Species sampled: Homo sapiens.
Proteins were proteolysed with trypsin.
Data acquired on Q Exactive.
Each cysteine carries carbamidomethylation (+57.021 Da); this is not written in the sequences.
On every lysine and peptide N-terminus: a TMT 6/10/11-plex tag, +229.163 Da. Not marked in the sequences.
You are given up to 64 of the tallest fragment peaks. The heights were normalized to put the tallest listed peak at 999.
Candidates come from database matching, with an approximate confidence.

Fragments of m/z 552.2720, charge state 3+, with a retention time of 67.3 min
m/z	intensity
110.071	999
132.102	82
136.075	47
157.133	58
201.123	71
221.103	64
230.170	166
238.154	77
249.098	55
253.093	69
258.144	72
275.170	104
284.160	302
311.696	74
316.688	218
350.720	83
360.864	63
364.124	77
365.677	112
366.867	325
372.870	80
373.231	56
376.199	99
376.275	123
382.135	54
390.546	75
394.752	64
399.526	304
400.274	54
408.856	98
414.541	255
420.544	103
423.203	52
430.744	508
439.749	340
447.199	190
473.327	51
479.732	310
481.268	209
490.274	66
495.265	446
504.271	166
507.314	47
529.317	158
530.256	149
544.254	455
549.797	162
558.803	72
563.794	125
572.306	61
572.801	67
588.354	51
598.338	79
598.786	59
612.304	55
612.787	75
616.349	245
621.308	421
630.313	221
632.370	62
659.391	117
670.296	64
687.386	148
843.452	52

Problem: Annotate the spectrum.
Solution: 110.071: immonium H, 132.102: y1, 136.075: immonium Y, 230.170: tag ion, 253.093: internal HD, 275.170: b2²⁺, 316.688: b3-H3PO4²⁺, 364.124: internal DEH-H2O, 365.677: b3²⁺, 373.231: b4-H3PO4²⁺, 382.135: internal DEH, 430.744: b5-H3PO4²⁺, 479.732: b5²⁺, 495.265: b6-H3PO4²⁺, 544.254: b6²⁺, 563.794: b7-H3PO4²⁺, 612.787: b7²⁺, 621.308: b8-H3PO4²⁺, 632.370: b3-H3PO4, 670.296: b8²⁺

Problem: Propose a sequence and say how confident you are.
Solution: YRT[+79.9663]IDEHDAII
Match confidence: high

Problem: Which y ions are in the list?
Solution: y1.

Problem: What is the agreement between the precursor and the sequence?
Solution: The calculated value is m/z 552.2728, and the resulting error is -1.5 ppm.